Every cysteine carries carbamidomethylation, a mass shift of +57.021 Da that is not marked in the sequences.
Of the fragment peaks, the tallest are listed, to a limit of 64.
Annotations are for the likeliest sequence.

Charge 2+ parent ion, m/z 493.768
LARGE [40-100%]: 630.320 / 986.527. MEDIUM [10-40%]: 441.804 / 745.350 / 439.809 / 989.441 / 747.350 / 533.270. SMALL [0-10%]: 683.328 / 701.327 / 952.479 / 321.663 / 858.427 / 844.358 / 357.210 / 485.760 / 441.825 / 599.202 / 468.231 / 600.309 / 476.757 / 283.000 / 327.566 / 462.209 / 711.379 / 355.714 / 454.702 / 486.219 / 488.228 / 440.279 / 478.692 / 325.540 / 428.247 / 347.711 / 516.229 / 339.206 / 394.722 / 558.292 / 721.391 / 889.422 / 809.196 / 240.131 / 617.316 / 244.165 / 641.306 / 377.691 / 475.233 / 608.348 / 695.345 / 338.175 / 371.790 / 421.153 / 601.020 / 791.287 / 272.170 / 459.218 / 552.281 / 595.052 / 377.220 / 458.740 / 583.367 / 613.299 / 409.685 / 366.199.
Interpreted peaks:
y5 533.270
y6 +P 630.320
y7 +D 745.350
y8 +I 858.427
b3 +KID 357.210
b7 711.379
y4-NH3 459.218
y6-NH3 613.299
b3-H2O 339.206
p 986.527
Candidates, best first:
- KIDPGEATR (confidence 99%)
Explained intensity: 43%; Bonds covered: 5 of 8; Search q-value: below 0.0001; Residues whose order the peaks leave open: G5-A7, T8-R9

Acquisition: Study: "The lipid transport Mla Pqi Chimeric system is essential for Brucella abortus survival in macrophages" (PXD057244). Sample origin: Brucella abortus. Digestion protease: trypsin. MS used: timsTOF Pro.